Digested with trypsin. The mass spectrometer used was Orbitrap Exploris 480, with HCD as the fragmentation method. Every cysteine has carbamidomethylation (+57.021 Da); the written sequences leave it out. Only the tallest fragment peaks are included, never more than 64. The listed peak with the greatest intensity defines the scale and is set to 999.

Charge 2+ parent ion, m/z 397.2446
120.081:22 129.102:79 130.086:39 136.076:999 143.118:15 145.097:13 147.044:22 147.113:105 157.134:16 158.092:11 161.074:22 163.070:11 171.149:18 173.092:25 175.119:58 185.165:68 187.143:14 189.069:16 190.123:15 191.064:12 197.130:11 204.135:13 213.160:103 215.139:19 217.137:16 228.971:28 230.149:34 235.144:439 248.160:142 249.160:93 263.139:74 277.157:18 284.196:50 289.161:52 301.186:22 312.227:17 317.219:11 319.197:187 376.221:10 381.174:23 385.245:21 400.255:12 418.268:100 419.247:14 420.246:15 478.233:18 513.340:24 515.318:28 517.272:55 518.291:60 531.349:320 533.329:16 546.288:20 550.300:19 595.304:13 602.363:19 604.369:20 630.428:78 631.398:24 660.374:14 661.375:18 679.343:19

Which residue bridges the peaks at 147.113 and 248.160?
Observed 101.047, residue mass 101.048, matched to threonine (T).

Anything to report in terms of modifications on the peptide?
None to report.

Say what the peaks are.
y1+ +K at 147.113, y2+ +T at 248.160, y3+ +A at 319.197, y4+ +V at 418.268, y5+ +L at 531.349, b2+ +YV at 263.139, b3+ +L at 376.221, y1-H2O+ at 129.102, y1-NH3+ at 130.086, y2-H2O+ at 230.149, y3-H2O+ at 301.186, y4-H2O+ at 400.255, y5-H2O+ at 513.340, a2+ at 235.144, int(AT-CO) at 145.097, int(AT) at 173.092, int(VL-CO) at 185.165, int(VL) at 213.160, int(LVA) at 284.196, int(VLV) at 312.227, int(LVAT) at 385.245, Imm-Y at 136.076

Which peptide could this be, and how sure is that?
- YVLVATK (0.99)

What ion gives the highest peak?
m/z 136.076 corresponds to Imm-Y, i.e. the immonium ion of tyrosine.